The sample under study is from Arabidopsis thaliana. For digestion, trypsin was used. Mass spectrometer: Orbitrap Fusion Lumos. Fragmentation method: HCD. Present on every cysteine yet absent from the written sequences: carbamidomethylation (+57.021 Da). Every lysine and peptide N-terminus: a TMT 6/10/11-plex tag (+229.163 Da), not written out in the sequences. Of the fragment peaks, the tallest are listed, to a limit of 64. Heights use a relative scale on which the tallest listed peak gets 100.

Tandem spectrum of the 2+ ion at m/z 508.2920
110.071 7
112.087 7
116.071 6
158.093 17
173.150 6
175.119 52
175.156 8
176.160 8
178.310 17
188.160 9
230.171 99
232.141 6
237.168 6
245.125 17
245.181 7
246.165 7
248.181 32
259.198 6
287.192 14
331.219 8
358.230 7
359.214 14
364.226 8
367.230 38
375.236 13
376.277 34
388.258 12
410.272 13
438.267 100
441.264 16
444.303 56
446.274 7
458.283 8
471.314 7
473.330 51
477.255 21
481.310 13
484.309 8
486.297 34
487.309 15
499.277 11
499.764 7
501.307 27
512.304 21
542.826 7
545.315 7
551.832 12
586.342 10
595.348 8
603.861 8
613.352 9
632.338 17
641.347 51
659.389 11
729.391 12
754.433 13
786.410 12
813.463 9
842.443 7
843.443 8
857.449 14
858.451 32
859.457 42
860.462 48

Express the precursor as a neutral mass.
Mass (neutral) 1014.569 Da, computed as (m/z − 1.00728) × 2.

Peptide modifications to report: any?
No, none.

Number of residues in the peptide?
8 residues in total.

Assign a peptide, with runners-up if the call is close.
GPGAELSR
Probability correct: 99%
Other candidates: n/a

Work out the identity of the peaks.
175.119 (y1+ +R), 375.236 (y3+ +LS), 632.338 (y6+ +GAE), 729.391 (y7+ +P), 287.192 (b1+ +G), 441.264 (b3+ +PG), 512.304 (b4+ +A), 641.347 (b5+ +E), 754.433 (b6+ +L), 158.093 (y1-NH3+), 245.125 (y2-NH3+), 259.198 (a1+), 484.309 (a4+), 613.352 (a5+), 112.087 (imm. R-NH3), 230.171 (cleaved tag)

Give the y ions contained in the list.
y1, y3, y6 and y7.

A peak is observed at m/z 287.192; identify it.
At m/z 287.192 the ion is b1+, which denotes the first residue (G), charge 1+.